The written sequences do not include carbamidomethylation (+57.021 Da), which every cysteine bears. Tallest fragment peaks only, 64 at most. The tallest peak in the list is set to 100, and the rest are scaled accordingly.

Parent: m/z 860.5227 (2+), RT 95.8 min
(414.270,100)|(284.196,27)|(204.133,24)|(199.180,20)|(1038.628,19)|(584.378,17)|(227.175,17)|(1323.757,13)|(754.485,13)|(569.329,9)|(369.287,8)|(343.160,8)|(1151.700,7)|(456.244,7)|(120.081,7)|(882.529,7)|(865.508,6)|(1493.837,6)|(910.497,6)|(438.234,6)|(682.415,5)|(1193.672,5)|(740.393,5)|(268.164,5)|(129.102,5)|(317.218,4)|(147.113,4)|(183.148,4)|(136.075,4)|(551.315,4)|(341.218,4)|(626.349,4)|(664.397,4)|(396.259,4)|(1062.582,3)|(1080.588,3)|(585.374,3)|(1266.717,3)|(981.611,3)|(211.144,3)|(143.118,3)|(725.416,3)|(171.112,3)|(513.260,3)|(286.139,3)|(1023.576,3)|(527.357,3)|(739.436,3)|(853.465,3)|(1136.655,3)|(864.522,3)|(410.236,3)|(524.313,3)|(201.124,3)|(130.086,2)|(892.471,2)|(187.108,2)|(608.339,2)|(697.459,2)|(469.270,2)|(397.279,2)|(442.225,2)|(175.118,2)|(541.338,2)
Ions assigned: y1+ at 147.113, y2+ at 204.133, y3+ at 317.218, y4+ at 414.270, y5+ at 527.357, y6+ at 584.378, y7+ at 697.459, y8+ at 754.485, y9+ at 882.529, y10+ at 981.611, y11+ at 1038.628, y12+ at 1151.700, y13+ at 1266.717, y14+ at 1323.757, b2+ at 227.175, b3+ at 284.196, b4+ at 397.279, b6+ at 569.329, b7+ at 682.415, b8+ at 739.436, b11+ at 1023.576, b12+ at 1136.655, b13+ at 1193.672, y1-H2O+ at 129.102, y1-NH3+ at 130.086, y2-NH3+ at 187.108, y4-H2O+ at 396.259, y9-NH3+ at 865.508, b6-H2O+ at 551.315, b7-H2O+ at 664.397, a2+ at 199.180, a4+ at 369.287, int LG-CO at 143.118, int LG at 171.112, int IP-CO at 183.148, int IP at 211.144, int GIP at 268.164, int LGD at 286.139, int LGLG at 341.218, int GLGD at 343.160
Peptide candidates: {"ILGLGDLGVQGIGIPIGK": "very strong"}
Mods: none | Calculated mass: 1719.0295 Da | Mass error: +0.8 ppm | Bond coverage: 16 of 17 | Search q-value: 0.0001 | Source protein: Malic enzyme (AXG93_473s1040, A0A176W3M0) | Residues: 198-215 | Observed mass: 1719.031 Da | Stretches of unproven order: none

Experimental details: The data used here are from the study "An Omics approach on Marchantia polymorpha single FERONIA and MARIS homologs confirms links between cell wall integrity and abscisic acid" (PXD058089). Sample species: Marchantia polymorpha. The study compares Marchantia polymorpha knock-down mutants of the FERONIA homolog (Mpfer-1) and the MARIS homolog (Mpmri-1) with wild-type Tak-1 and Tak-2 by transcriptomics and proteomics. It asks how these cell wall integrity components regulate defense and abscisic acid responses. Sample details: run type: fraction series; material: thallus with rhizoids; pooled conditions: Tak-1, Tak-2, Mpfer-1, Mpmri-1; extract: strong cation exchange fractionation; fraction: SCX fraction 6. The peptides result from digestion with trypsin. Acquired on Q Exactive Plus with HCD.